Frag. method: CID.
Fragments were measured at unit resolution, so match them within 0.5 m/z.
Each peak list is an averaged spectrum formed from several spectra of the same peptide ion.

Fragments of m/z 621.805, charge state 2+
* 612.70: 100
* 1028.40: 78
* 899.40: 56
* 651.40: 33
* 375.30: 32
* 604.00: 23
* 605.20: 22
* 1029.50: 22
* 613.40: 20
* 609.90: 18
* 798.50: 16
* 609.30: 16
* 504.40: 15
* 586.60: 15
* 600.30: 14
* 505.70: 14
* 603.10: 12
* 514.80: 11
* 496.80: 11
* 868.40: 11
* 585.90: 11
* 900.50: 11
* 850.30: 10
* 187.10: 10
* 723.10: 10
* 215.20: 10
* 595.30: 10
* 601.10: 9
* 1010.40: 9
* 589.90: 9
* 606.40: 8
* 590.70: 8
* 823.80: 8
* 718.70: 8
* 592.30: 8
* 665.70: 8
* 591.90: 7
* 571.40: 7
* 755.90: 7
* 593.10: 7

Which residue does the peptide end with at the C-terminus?
Arginine, written R.

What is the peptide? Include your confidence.
TLETM[+15.9949]FESLR (prob. 0.99)

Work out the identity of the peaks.
187.10 a2, 215.20 b2, 375.30 y3, 504.40 y4, 514.80 y8²⁺, 571.40 y9²⁺, 592.30 b5, 612.70 prec-H2O²⁺, 651.40 y5, 798.50 y6, 850.30 b7-H2O, 868.40 b7, 899.40 y7, 900.50 y7 isotope, 1028.40 y8, 1029.50 y8 isotope

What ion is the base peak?
m/z 612.70 is assigned as prec-H2O²⁺, that is, the whole peptide after loss of water.